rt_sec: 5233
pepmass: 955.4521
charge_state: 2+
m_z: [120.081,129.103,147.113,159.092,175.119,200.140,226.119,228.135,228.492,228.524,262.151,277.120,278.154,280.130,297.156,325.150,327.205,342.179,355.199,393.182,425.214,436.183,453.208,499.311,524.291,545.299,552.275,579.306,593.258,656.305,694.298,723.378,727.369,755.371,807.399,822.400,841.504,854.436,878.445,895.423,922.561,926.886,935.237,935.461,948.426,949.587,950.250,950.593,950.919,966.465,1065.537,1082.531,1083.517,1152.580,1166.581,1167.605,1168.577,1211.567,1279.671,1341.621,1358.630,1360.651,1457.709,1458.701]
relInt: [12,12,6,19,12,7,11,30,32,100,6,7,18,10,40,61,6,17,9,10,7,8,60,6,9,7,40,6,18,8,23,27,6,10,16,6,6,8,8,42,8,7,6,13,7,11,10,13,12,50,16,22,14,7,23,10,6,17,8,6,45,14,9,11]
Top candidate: [Gln->pyro-Glu]-QNVQVFEFQLTAEDMK, probability 99%
Formula: C85H128N20O28S
Monoisotopic mass: 1908.8928 Da
Mass error: -1.6 ppm
Intensity explained: 44%
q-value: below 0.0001
From protein: Aldo-keto reductase family 1 member C3 (AKR1C3, P42330)
Position in protein: 279-294
Taxon: Homo sapiens
Neutral mass: 1908.890 Da
Peaks accounted for: {"120.081": "immonium F", "129.103": "y1-H2O", "147.113": "y1", "278.154": "y2", "297.156": "a3", "325.150": "b3", "327.205": "int. VQV", "342.179": "int. NVQ", "393.182": "y3", "425.214": "a4", "436.183": "b4-NH3", "453.208": "b4", "552.275": "b5", "593.258": "y5", "694.298": "y6", "807.399": "y7", "935.461": "y8", "1082.531": "y9", "1211.567": "y10", "1341.621": "y11-NH3", "1358.630": "y11", "1457.709": "y12", "1458.701": "y12 13C"}

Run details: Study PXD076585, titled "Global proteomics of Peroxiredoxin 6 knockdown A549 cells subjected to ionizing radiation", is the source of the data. The origin of the sample is Homo sapiens. Cells lysed in TEAB/SDC, reduced with TCEP, alkylated with iodoacetamide, trypsin-digested, SDC removed with TFA, desalted; 500 ng on a PepMap C18 nanoLC, 100 min gradient, Orbitrap Exploris 480, DDA Top40 with HCD. Sample conditions: strain: A549; material: cells. Protease: trypsin. Acquired on Orbitrap Exploris 480 with HCD.